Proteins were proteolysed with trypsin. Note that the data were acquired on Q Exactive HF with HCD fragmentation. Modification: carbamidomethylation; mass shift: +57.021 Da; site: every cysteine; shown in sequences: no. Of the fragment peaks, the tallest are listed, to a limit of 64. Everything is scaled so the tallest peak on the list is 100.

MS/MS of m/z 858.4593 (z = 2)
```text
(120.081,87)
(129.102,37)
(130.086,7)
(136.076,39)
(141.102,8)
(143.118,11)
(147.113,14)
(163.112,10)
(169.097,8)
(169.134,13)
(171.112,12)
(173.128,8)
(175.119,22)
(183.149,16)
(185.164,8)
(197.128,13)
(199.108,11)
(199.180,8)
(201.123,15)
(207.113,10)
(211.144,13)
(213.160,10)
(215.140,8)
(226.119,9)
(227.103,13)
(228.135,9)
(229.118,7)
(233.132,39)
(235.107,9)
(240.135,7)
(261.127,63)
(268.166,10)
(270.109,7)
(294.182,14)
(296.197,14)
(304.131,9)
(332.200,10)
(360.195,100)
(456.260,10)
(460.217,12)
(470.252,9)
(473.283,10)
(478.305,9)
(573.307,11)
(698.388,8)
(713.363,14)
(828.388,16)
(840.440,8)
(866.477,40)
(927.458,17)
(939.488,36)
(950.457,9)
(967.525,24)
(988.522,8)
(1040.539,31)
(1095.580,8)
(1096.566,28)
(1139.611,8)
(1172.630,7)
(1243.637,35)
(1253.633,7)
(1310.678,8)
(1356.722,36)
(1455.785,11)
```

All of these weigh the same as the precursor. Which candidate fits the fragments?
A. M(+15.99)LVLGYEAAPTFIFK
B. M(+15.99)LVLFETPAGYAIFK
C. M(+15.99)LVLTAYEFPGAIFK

B.

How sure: 99%
Fragment matches: {"y1+": 147.113, "y2+": 294.182, "y4+": 478.305, "y6+": 698.388, "y8+": 866.477, "y9+": 967.525, "y10+": 1096.566, "y11+": 1243.637, "y12+": 1356.722, "y13+": 1455.785, "b2+": 261.127, "b3+": 360.195, "b4+": 473.283, "y1-H2O+": 129.102, "y1-NH3+": 130.086, "b2-CH4SO+": 197.128, "b3-CH4SO+": 296.197, "a2+": 233.132, "a3+": 332.200, "int. PA-CO": 141.102, "int. PA": 169.097, "int. TP-CO": 171.112, "int. LV-CO": 185.164, "int. TP": 199.108, "int. YA-CO": 207.113, "int. LV": 213.160, "int. PAG": 226.119, "int. YA": 235.107, "int. PAGYA": 460.217, "int. PAGYAI": 573.307, "imm F": 120.081, "imm Y": 136.076}